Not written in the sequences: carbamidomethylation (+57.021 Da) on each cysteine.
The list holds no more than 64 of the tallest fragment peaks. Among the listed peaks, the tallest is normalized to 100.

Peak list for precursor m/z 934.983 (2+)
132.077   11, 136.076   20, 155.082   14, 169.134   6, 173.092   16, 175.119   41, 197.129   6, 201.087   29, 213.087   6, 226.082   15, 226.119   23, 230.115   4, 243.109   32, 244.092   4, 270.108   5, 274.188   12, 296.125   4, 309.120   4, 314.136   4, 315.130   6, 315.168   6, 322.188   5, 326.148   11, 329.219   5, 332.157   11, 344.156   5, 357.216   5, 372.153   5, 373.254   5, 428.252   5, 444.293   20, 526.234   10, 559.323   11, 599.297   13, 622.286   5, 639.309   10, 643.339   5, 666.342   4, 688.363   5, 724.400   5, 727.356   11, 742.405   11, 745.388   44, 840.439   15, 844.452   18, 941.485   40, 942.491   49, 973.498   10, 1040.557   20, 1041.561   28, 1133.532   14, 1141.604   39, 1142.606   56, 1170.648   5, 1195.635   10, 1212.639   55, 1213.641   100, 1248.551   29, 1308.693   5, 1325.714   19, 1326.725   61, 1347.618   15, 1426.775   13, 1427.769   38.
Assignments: Imm-Y at 136.08, a2 at 173.09, y1 at 175.12, b2 at 201.09, b3 at 315.13, y2 at 322.19, internal NQT-H2O at 326.15, internal NQT at 344.16, internal ENQ at 372.15, y4 at 599.30, b6-H2O at 639.31, y5 at 727.36, y6 at 840.44, y7 at 941.49, y8 at 1040.56, y9 at 1141.60, b11 at 1142.61, y10 at 1212.64, y11-NH3 at 1308.69, y11 at 1325.71, y12 at 1426.78
Top hit: AENQTLATVTLQNYFR, probability 0.99
Modifications: none | Monoisotopic mass: 1867.9428 Da | Intensity explained: 39% | Precursor neutral mass: 1867.951 Da | Order not shown by the fragments: A1-E2, N13-Y14

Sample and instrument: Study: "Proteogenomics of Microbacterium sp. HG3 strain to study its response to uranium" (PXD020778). The specimen is from Microbacterium sp. Sample conditions: strain: HG3. The peptides come from proteins digested with trypsin. MS instrument: Q Exactive HF.